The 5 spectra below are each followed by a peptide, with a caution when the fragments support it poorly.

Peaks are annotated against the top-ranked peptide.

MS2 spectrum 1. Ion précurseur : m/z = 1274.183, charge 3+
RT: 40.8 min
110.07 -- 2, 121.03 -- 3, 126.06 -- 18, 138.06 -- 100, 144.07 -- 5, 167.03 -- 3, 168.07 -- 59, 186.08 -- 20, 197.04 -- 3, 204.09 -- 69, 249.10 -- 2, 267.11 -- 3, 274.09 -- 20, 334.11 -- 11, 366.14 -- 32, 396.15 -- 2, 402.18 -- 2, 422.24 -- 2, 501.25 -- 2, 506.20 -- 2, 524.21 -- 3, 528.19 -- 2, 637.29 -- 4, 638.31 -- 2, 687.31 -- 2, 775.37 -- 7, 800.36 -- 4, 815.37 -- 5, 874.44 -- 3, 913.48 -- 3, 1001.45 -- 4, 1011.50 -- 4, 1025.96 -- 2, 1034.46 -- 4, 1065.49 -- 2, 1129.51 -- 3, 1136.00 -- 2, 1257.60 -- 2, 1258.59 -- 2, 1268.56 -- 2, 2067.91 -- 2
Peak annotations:
  422.24 y3 +FQK
  638.31 y5 +TD
  1065.49 y9
  267.11 b2 +EH
  396.15 b3 +E
  524.21 b5 +GA
  637.29 b6 +I
  800.36 b7 +Y
  249.10 b2-H2O
  506.20 b5-H2O
  138.06 HexNAc fragment oxonium
  144.07 HexNAc fragment oxonium
  168.07 HexNAc-2H2O oxonium
  186.08 HexNAc-H2O oxonium
  204.09 HexNAc oxonium
  366.14 HexHexNAc oxonium
  528.19 Hex2HexNAc oxonium
  1034.46 Y1++
  1136.00 Y2++
  2067.91 Y1
  110.07 imm(H)
Suggested sequence: EHEGAIYPDNTTDFQK carrying about 1956 Da of N-glycan of unsettled composition (prob. 90%)
Observed mass: 3819.527 Da

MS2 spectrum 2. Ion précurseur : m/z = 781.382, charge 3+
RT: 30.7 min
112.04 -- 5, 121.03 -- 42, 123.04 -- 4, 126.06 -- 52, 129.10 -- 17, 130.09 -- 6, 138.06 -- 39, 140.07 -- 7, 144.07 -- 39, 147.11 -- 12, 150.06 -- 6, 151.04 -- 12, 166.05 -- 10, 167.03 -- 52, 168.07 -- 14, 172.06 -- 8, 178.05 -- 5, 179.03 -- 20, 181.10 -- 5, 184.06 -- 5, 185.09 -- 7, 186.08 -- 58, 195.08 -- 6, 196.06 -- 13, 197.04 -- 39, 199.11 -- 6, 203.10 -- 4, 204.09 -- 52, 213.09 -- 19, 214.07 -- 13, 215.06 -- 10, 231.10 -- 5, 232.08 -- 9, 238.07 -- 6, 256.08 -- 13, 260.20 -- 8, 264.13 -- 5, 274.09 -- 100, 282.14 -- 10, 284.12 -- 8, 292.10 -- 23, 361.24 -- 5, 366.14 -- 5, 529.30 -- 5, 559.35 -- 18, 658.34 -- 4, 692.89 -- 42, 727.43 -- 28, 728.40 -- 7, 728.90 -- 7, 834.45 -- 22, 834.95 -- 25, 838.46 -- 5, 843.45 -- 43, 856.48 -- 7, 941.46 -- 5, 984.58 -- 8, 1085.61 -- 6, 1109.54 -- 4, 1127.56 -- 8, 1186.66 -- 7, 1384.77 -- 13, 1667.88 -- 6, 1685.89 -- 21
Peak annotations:
  147.11 y1 +K
  260.20 y2 +L
  361.24 y3 +T
  559.35 y5 +PT
  727.43 y7 +PA
  856.48 y8 +E
  984.58 y9 +K
  1085.61 y10 +T
  1186.66 y11 +T
  1384.77 y13 +PT
  692.89 y13++
  728.40 y14++ +A
  231.10 b2 +ET
  1127.56 b11
  129.10 y1-H2O
  130.09 y1-NH3
  838.46 y8-H2O
  213.09 b2-H2O
  284.12 b3-H2O
  941.46 b9-H2O
  1109.54 b11-H2O
  203.10 a2
  138.06 HexNAc fragment oxonium
  144.07 HexNAc fragment oxonium
  168.07 HexNAc-2H2O oxonium
  186.08 HexNAc-H2O oxonium
  204.09 HexNAc oxonium
  274.09 NeuAc-H2O oxonium
  292.10 NeuAc oxonium
  366.14 HexHexNAc oxonium
  843.45 Y0++
  1685.89 Y0
  181.10 PT-H2O internal
  199.11 PT internal
  529.30 PTTTK internal
  658.34 PTTTKE internal
  728.90 y14++ 13C
Suggested sequence: ETAPTTTKEPAPTTLK and O-linked sugar of composition HexNAc1Hex1NeuAc1 (+656.228 Da), position not fixed by the fragments (prob. 90%)
Observed mass: 2341.124 Da

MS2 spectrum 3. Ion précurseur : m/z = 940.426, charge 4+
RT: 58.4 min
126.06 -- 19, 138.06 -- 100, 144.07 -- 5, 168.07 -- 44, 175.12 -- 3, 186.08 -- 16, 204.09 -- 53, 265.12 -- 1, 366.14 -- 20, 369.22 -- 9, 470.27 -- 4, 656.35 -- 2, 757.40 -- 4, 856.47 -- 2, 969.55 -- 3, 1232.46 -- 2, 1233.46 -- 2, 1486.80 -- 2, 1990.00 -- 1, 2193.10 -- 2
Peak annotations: none
Suggested sequence: no peptide assigned
Observed mass: 3757.675 Da

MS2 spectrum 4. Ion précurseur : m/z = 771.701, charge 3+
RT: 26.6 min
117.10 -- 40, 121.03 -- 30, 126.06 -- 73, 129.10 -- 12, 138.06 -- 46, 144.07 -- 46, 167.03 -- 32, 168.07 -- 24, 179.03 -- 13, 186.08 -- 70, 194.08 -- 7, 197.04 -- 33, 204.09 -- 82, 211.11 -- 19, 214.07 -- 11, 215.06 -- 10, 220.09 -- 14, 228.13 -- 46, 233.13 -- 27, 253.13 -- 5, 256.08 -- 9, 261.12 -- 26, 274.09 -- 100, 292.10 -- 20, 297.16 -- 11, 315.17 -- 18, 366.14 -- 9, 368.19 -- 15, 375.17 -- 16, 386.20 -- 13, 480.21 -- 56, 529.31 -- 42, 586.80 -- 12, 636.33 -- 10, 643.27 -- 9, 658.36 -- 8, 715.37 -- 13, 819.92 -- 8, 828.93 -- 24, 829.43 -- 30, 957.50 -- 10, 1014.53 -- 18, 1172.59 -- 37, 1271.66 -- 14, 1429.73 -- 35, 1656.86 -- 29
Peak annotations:
  529.31 y4
  658.36 y5 +E
  957.50 y8 +PTT
  1014.53 y9 +G
  1172.59 y11 +GT
  586.80 y11++
  1271.66 y12 +V
  636.33 y12++
  1429.73 y14 +SA
  715.37 y14++
  228.13 b2 +VQ
  315.17 b3 +S
  386.20 b4 +A
  129.10 y1-H2O
  211.11 b2-NH3
  297.16 b3-H2O
  368.19 b4-H2O
  138.06 HexNAc fragment oxonium
  144.07 HexNAc fragment oxonium
  168.07 HexNAc-2H2O oxonium
  186.08 HexNAc-H2O oxonium
  204.09 HexNAc oxonium
  274.09 NeuAc-H2O oxonium
  292.10 NeuAc oxonium
  366.14 HexHexNAc oxonium
  828.93 Y0++
  1656.86 Y0
  829.43 Y0++ 13C
Suggested sequence: VQSAVGTGPTTEPREK with O-linked sugar of composition HexNAc1Hex1NeuAc1 (+656.228 Da) (unlocalised) (prob. 90%)
Observed mass: 2312.081 Da

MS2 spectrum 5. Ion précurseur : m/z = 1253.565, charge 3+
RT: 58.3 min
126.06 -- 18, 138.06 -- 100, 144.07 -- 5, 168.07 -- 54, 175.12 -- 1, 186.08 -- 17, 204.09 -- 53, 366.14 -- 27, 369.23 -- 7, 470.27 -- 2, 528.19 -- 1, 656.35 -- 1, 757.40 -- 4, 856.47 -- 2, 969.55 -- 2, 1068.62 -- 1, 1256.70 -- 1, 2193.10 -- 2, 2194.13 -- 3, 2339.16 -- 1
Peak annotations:
  175.12 y1 +R
  369.23 y3 +PP
  470.27 y4 +T
  656.35 y5 +W
  757.40 y6 +T
  856.47 y7 +V
  969.55 y8 +I
  1068.62 y9 +V
  1256.70 y11 +ST
  138.06 HexNAc fragment oxonium
  144.07 HexNAc fragment oxonium
  168.07 HexNAc-2H2O oxonium
  186.08 HexNAc-H2O oxonium
  204.09 HexNAc oxonium
  366.14 HexHexNAc oxonium
  528.19 Hex2HexNAc oxonium
  2193.10 Y1
  2339.16 Y1+Fuc
Suggested sequence: FIN(+1768.64)ETESTVIVTWTPPR (prob. 90%)
Matched intensity: 93%; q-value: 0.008; Taxon: Equus caballus; Observed mass: 3757.673 Da

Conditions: The sample comes from Equus caballus. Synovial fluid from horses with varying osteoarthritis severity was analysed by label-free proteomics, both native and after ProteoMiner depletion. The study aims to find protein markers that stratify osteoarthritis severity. Enzyme: trypsin. Analysis was carried out on Q Exactive.